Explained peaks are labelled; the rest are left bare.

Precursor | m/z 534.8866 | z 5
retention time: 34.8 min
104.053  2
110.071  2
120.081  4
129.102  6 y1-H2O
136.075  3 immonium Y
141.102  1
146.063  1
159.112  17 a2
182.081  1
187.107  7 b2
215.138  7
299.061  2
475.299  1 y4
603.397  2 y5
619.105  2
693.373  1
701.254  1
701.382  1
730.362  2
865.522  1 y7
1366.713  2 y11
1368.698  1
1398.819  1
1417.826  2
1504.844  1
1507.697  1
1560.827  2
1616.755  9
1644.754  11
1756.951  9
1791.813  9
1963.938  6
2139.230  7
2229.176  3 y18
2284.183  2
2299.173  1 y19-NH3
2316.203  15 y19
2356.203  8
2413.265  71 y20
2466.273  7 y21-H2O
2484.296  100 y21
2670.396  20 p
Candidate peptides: {"SVAPSKAREYSKEGWEYVKARTK": "90%"}
PTMs: none
Molecular formula: C119H188N34O36
Backbone bonds with an ion: 8 of 22
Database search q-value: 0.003
Source protein: MICOS complex subunit MIC13 (MICOS13, Q5XKP0)
Protein positions: 96-118
Neutral mass: 2669.397 Da

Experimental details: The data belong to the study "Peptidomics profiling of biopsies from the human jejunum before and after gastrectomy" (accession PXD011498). Taxon: Homo sapiens. Conditions of this sample: material: jejunum biopsy tissue; extract: peptides, guanidine HCl homogenate, acetonitrile precipitation, HLB solid phase extraction, reduced and alkylated. Was there a digestion step? No, the peptides were measured without protease treatment. Source instrument: Q Exactive.